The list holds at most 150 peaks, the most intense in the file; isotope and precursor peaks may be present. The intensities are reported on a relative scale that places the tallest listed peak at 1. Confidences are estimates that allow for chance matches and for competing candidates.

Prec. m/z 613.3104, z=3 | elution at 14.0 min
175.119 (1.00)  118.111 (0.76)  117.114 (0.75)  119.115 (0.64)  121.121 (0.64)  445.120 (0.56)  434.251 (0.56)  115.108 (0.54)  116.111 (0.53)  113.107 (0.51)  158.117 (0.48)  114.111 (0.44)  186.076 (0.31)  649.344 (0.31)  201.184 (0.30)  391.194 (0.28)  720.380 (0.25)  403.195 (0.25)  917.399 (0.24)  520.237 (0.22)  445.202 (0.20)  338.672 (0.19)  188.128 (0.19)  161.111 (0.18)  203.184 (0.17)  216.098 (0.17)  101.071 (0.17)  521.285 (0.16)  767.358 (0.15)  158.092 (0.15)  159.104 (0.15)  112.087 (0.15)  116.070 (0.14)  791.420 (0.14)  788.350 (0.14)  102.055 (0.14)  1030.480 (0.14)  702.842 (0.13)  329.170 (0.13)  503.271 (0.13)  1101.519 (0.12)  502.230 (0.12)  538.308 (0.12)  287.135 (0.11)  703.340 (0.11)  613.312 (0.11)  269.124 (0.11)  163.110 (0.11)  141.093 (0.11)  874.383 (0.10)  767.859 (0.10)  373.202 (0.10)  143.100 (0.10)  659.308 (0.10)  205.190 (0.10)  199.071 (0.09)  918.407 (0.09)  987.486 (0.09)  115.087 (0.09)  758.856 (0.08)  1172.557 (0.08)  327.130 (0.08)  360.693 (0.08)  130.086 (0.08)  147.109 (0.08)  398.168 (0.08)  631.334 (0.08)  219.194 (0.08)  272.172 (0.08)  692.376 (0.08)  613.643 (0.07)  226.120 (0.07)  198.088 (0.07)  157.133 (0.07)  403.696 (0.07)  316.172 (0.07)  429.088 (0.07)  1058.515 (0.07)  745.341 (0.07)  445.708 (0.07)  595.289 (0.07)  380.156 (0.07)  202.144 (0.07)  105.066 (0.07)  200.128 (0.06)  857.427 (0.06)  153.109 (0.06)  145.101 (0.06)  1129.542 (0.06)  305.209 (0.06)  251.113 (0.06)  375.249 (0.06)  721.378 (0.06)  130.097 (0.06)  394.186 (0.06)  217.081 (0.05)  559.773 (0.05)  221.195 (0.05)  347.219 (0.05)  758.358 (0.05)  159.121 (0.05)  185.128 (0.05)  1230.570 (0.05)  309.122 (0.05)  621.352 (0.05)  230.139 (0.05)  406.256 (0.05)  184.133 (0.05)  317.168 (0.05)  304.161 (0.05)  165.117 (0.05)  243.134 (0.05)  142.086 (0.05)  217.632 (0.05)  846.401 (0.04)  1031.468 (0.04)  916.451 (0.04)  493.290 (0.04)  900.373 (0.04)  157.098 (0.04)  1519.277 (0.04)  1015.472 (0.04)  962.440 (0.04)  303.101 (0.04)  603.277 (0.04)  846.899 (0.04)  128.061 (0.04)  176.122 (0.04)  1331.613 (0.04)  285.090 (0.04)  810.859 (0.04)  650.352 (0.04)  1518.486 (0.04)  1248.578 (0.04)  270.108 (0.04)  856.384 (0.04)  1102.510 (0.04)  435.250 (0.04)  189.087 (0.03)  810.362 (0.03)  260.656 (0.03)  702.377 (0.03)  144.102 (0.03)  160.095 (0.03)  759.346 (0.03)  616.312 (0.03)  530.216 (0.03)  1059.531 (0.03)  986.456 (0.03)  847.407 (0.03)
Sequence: (itraq8)-ESQAALEERESER 99%
Mods: an iTRAQ 8-plex tag on the N-terminus
Molecular formula: C67[13C]7H124N23[15N]O30
Calculated monoisotopic mass: 1836.9120 Da
Mass error: -1.4 ppm
Intensity explained: 61%
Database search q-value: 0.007
Protein match: Protein O-GlcNAcase (Oga, Q8VIJ5)
Measured neutral mass: 1836.909 Da
Residues whose order the peaks leave open: L6-E7
Fragment assignments: 101.07 -> Q immonium; 102.06 -> E immonium; 112.09 -> R-NH3 immonium; 113.11 -> tag reporter; 114.11 -> tag reporter; 115.11 -> tag reporter; 116.11 -> tag reporter; 117.11 -> tag reporter; 118.11 -> tag reporter; 119.12 -> tag reporter; 121.12 -> tag reporter; 157.13 -> int(AL-CO); 158.09 -> y(1)-NH3+; 175.12 -> y(1)+; 176.12 -> y(1)+ M+1; 185.13 -> int(AL); 189.09 -> int(ES-CO); 198.09 -> int(SQ-H2O); 199.07 -> int(ES-H2O); 216.10 -> int(SQ); 217.08 -> int(ES); 243.13 -> int(LE); 287.14 -> y(2)-NH3+; 304.16 -> y(2)+; 305.21 -> tag ion; 338.67 -> y(5)++; 391.19 -> y(3)+; 394.19 -> y(6)-H2O++; 403.20 -> y(6)++; 403.70 -> y(6)++ M+1; 406.26 -> a(1)+; 434.25 -> b(1)+; 435.25 -> b(1)+ M+1; 493.29 -> a(2)+; 502.23 -> y(4)-H2O+; 503.27 -> b(2)-H2O+; 520.24 -> y(4)+; 521.29 -> b(2)+; 559.77 -> y(9)++; 595.29 -> y(10)++; 613.31 -> prec+++; 613.64 -> prec+++ M+1; 621.35 -> a(3)+; 631.33 -> b(3)-H2O+; 649.34 -> b(3)+; 650.35 -> b(3)+ M+1; 702.38 -> b(4)-H2O+; 702.84 -> y(12)++; 703.34 -> y(12)++ M+1; 720.38 -> b(4)+; 721.38 -> b(4)+ M+1; 788.35 -> y(6)-NH3+; 791.42 -> b(5)+; 917.40 -> y(7)-NH3+; 918.41 -> y(7)-NH3+ M+1; 1030.48 -> y(8)-NH3+; 1031.47 -> y(8)-NH3+ M+1; 1101.52 -> y(9)-NH3+; 1102.51 -> y(9)-NH3+ M+1; 1172.56 -> y(10)-NH3+

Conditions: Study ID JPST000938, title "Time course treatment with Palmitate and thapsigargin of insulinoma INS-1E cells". Sampled organism(s): Rattus rattus. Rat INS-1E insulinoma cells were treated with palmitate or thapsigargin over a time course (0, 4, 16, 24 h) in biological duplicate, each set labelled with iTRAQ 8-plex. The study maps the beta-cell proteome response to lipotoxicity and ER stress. Proteins were cut into peptides with trypsin. Acquisition details: instrument LTQ Orbitrap Velos, fragmentation HCD.